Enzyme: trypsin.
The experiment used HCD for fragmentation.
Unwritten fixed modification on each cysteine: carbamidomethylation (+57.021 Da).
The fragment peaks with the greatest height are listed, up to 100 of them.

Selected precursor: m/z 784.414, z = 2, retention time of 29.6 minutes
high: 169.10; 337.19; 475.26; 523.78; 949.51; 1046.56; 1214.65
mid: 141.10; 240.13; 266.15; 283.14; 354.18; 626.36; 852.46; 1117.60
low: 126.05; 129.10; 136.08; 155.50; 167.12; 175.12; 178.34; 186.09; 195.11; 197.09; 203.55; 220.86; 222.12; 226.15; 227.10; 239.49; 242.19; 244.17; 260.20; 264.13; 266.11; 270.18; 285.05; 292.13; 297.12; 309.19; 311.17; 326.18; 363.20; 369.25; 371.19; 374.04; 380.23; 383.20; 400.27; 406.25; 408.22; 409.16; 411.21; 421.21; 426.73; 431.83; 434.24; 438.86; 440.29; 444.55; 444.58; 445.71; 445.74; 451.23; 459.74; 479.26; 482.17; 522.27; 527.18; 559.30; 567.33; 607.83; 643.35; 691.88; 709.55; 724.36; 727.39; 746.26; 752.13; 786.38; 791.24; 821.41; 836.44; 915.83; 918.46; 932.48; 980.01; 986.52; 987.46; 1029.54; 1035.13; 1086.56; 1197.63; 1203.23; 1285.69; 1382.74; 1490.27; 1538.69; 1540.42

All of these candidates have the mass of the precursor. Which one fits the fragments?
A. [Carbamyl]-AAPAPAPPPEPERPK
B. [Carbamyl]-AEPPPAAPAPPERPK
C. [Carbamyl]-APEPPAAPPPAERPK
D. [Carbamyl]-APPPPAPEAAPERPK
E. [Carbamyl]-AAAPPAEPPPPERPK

Pick A, [Carbamyl]-AAPAPAPPPEPERPK.

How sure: very strong, 99%
Assignments:
mz,ion
244.17,y2
400.27,y3
626.36,y5
852.46,y7
426.73,y7(2+)
949.51,y8
475.26,y8(2+)
1046.56,y9
523.78,y9(2+)
1117.60,y10
559.30,y10(2+)
1214.65,y11
607.83,y11(2+)
1285.69,y12
643.35,y12(2+)
1382.74,y13
691.88,y13(2+)
727.39,y14(2+)
186.09,b2
283.14,b3
354.18,b4
451.23,b5
522.27,b6
129.10,y1-H2O
226.15,y2-H2O
932.48,y8-NH3
1029.54,y9-NH3
1197.63,y11-NH3
326.18,a4
141.10,int(AP-CO)
167.12,int(PP-CO)
169.10,int(AP)
195.11,int(PP)
227.10,int(PE)
240.13,int(APA)
266.15,int(PAP)
337.19,int(APAP)
363.20,int(PAPP)
383.20,int(PER)
421.21,int(PPPE)
434.24,int(PAPAP)